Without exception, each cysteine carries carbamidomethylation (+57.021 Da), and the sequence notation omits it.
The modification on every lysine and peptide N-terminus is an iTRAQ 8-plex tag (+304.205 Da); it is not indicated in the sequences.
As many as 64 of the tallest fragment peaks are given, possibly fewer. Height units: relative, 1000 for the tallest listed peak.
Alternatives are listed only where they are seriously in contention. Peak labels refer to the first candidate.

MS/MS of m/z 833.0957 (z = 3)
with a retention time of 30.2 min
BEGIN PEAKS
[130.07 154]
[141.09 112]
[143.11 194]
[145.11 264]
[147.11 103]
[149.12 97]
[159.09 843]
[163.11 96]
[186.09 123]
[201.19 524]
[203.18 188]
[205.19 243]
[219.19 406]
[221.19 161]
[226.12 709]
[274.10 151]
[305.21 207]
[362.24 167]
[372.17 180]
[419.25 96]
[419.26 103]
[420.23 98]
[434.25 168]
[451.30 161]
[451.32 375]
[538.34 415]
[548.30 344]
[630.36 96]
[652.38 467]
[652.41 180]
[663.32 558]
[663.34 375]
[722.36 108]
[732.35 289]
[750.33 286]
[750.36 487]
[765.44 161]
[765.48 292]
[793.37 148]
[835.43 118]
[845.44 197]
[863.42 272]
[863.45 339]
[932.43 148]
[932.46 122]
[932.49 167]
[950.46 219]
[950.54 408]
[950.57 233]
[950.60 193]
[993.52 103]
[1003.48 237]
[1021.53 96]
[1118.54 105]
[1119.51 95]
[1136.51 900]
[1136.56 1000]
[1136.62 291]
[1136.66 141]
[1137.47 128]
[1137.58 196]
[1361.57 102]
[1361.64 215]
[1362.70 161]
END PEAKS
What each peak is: immonium W 159.09, internal GQ 186.09, internal PQ 226.12, intact tag 305.21, b1 362.24, internal QWG 372.17, b2 419.26, y1 451.32, y2 538.34, b3 548.30, y3 652.38, b4 663.32, a5 722.36, b5-H2O 732.35, b5 750.36, y4 765.48, b6-H2O 845.44, b6 863.45, b7-H2O 932.46, b7 950.46, y6 950.57, a8 993.52, b8 1021.53, b9-H2O 1118.54, b9 1136.56, y7 1136.62, b11 1361.64
Assignment: GGEDSISADPQWGQLNSK
Posterior probability: 0.99
Formula: C93[13C]14H169N29[15N]2O37
Calculated mass: 2496.2706 Da
Precursor mass error: -2.1 ppm
Matched intensity: 53%
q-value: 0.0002
Protein: Serpin domain-containing protein (SERPIND1, A0ABI8AET7)
Neutral mass: 2496.265 Da
Residues whose order the peaks leave open: P10-Q11, G13-Q14

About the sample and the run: The sample material stems from Felis catus. Conditions of this sample: time: 7 days post-infection. Digestion of the proteins employed trypsin. Instrument = TripleTOF 5600.